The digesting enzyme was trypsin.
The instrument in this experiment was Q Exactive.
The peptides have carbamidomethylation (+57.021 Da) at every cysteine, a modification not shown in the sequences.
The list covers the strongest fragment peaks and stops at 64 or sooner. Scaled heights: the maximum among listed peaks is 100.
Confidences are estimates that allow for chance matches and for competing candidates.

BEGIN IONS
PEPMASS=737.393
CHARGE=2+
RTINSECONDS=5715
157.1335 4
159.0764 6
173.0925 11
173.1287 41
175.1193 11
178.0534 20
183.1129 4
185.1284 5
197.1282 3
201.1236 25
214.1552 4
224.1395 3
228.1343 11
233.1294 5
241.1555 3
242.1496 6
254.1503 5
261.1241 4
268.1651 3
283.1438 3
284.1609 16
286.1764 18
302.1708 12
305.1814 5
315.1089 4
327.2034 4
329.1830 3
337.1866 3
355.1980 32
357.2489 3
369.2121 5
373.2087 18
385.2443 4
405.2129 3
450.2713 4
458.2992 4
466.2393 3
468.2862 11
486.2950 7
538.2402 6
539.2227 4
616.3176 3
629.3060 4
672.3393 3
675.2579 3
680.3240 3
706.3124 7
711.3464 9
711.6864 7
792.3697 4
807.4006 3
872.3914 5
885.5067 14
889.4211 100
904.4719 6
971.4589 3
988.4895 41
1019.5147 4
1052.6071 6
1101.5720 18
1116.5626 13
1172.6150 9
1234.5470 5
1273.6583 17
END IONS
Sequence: TVTAIVPYYGYAR
Confidence: 99%
Elemental formula: C70H104N16O19
Matched intensity: 70%
Backbone bonds with an ion: 9 of 12
Measured neutral mass: 1472.771 Da
Peak identities:
int(AI-CO): 157.1335
int(TA): 173.0925
a2: 173.1287
y1: 175.1193
b2-H2O: 183.1129
int(AI): 185.1284
int(VP): 197.1282
b2: 201.1236
int(PY-CO): 233.1294
int(PY): 261.1241
int(TAI-H2O): 268.1651
b3-H2O: 284.1609
int(TAI): 286.1764
b3: 302.1708
b4-H2O: 355.1980
b4: 373.2087
int(VTAI): 385.2443
a5: 458.2992
y4: 466.2393
b5-H2O: 468.2862
b5: 486.2950
y5: 629.3060
y6: 792.3697
y7-NH3: 872.3914
y7: 889.4211
y8-NH3: 971.4589
y8: 988.4895
y9: 1101.5720
y10: 1172.6150
y11: 1273.6583